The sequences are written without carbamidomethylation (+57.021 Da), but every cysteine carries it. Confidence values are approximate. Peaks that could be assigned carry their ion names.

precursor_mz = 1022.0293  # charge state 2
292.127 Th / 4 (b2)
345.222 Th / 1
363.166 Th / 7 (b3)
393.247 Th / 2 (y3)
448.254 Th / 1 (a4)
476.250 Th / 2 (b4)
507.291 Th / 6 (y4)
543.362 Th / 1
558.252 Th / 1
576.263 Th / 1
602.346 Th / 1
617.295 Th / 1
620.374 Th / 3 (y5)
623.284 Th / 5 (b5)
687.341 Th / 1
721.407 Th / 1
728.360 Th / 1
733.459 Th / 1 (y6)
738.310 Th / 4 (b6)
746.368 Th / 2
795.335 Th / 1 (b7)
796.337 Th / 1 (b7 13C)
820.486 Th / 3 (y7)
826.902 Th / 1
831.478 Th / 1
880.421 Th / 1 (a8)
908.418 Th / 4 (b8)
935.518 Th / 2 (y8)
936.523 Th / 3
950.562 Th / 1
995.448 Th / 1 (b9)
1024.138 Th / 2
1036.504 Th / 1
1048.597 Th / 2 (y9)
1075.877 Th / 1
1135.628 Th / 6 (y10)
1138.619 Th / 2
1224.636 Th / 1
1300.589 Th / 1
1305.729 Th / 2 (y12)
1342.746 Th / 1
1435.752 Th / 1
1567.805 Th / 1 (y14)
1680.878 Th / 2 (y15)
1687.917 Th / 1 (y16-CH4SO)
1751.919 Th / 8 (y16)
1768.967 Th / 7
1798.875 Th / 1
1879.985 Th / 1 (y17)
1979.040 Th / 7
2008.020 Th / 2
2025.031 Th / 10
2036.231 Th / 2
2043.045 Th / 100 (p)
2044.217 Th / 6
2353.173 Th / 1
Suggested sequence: YQALM(+15.99)DGLSLDSLLNFVK
Reliability: almost certain, 99%
Modified residues: oxidation on M5; Molecular formula: C92H147N21O29S; Calculated monoisotopic mass: 2042.0394 Da; Mass error: +2.3 ppm; Bonds covered: 15 of 17; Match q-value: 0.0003; Organism: Mus musculus; Observed mass: 2042.044 Da

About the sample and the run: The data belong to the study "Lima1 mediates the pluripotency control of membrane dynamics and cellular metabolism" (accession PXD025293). The sample was obtained from Mus musculus. Sample conditions: treatment: proximity-dependent biotinylation of Lima1 interactors; extract: anti-biotin antibody enrichment of biotinylated peptides. Digestion enzyme: trypsin. These spectra were measured on timsTOF Pro. Note that fragments of known charge are reported as if singly charged.